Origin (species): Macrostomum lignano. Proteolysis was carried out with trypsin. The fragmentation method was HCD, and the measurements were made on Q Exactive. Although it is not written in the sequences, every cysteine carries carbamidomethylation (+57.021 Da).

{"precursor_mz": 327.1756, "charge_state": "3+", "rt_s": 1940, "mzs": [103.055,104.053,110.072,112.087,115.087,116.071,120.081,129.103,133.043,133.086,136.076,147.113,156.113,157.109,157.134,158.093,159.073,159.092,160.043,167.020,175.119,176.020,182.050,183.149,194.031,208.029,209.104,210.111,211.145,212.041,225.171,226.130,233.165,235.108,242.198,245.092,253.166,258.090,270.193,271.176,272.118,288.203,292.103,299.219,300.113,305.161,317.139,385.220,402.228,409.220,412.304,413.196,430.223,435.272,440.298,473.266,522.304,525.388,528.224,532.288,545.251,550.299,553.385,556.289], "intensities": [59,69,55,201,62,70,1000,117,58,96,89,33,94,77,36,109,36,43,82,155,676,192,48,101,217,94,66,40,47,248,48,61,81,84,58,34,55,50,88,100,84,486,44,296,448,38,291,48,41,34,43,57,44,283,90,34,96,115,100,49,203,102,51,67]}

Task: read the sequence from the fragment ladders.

Precursor m/z = 327.1756, charge = 3+, neutral mass = 978.505 Da.

The y ladder begins at 19.018 (water plus a proton) and is read from the C-terminus:
y1 175.119: +156.101 = R
y2 288.203: +113.084 = L/I
y3 435.272: +147.069 = F
y4 550.299: +115.027 = D
From: last y ion; to: whole peptide (MH+); difference: 429.21 = a stretch of undetermined residues

Beginning at a proton (1.007), read the b ions from the N-terminus:
b2 317.139: +316.132 = tentatively C(+57.02) + R, order unknown
b3 430.223: +113.084 = L/I
b4 545.251: +115.028 = D
From the end of the b ladder to the whole peptide (MH+, less water): 416.25 = a stretch of undetermined residues

That gives [316.132]LDFLR; these steps do not settle the rest. Read L as L or I.

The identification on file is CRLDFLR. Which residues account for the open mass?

- C(cam)R: calculated 316.132, observed 316.132
The peptide's calculated mass is 978.507 Da.

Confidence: 99%
Matched peaks: imm. F at 120.08 | y1 at 175.12 | y2 at 288.20 | b2-NH3 at 300.11 | b2 at 317.14 | y3 at 435.27 | b4 at 545.25 | imm. R-NH3 at 112.09 | y1-NH3 at 158.09 | y4 at 550.30 | b4-NH3 at 528.22 | y2-NH3 at 271.18 | y2-H2O at 270.19 | y1-H2O at 157.11 | a1 at 133.04 | b3-NH3 at 413.20 | y4-H2O at 532.29 | int RLD at 385.22 | b3 at 430.22 | a3 at 402.23 | b2^2 at 159.07